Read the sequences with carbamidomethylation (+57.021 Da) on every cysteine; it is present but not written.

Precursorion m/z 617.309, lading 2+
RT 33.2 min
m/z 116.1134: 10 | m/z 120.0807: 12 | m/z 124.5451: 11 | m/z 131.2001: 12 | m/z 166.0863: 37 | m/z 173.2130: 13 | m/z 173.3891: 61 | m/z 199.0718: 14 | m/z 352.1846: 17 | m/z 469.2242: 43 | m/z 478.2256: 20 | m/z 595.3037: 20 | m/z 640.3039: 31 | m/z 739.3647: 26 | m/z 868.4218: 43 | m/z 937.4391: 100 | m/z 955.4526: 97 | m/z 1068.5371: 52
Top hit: ERPEQVESIF
Confidence in the match: 99%
PTMs: none
Elemental formula: C54H84N14O19
Theoretical neutral mass: 1232.6037 Da
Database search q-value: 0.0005
Organism: Ferrimicrobium acidiphilum
Observed mass: 1232.603 Da
Specificity: one end was not made by the enzyme
What each peak is:
  120.0807 immonium F
  166.0863 y1
  469.2242 b8-H2O++
  478.2256 b8++
  640.3039 b5
  739.3647 b6
  868.4218 b7
  937.4391 b8-H2O
  955.4526 b8
  1068.5371 b9

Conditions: Source organism: Ferrimicrobium acidiphilum DSM 19497. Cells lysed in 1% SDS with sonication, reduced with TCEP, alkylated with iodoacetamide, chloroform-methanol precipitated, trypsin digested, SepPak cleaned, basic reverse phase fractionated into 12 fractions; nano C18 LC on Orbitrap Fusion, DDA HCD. The sample: run type: fraction series; strain: DSM 19497; material: cells; fraction: basic reverse phase fraction 04. enzyme=trypsin. Instrument = Orbitrap Fusion; fragmentation = HCD.